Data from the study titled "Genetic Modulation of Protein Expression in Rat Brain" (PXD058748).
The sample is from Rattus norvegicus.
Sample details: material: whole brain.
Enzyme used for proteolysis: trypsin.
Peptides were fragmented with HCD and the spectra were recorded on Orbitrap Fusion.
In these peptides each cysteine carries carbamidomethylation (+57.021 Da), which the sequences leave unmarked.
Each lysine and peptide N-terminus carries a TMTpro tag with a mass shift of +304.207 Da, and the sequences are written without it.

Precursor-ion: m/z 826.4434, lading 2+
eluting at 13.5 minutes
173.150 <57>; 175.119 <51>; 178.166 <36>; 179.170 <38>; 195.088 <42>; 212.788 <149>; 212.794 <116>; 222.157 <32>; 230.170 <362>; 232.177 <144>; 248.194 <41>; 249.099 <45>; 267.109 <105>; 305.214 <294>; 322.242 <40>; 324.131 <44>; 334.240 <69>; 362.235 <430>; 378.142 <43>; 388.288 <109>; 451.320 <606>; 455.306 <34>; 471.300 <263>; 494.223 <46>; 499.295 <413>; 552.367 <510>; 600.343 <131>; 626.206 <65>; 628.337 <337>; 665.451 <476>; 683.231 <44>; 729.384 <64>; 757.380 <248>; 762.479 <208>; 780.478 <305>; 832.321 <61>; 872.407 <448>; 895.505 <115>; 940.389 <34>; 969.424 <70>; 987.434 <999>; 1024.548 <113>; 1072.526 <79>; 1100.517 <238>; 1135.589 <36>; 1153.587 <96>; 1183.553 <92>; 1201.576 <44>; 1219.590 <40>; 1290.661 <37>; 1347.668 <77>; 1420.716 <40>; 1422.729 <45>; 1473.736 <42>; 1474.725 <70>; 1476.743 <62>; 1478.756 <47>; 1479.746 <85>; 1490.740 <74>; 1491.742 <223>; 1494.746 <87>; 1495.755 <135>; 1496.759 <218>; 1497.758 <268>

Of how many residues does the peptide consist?
Peptide length = 9 residues.

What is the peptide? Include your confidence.
GHEEDDITK
ID confidence: very strong

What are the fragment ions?
* 451.32 = y1
* 552.37 = y2
* 665.45 = y3
* 780.48 = y4
* 895.51 = y5
* 1024.55 = y6
* 1153.59 = y7
* 1290.66 = y8
* 362.24 = b1
* 499.30 = b2
* 628.34 = b3
* 757.38 = b4
* 872.41 = b5
* 987.43 = b6
* 494.22 = b6++
* 1100.52 = b7
* 1201.58 = b8
* 1135.59 = y7-H2O
* 969.42 = b6-H2O
* 1183.55 = b8-H2O
* 334.24 = a1
* 471.30 = a2
* 600.34 = a3
* 729.38 = a4
* 1072.53 = a7
* 249.10 = int(HE-H2O)
* 267.11 = int(HE)
* 305.21 = whole tag

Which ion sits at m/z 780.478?
That peak, m/z 780.478, is y4: the last 4 residues (DITK), charge 1+.

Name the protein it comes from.
Wolframin ER transmembrane glycoprotein (Wfs1, E9PT53), residues 845 to 853.

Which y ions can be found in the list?
y1, y2, y3, y4, y5, y6, y7 and y8.

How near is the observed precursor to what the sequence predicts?
Calculated m/z 826.4428 implies an error of +0.7 ppm.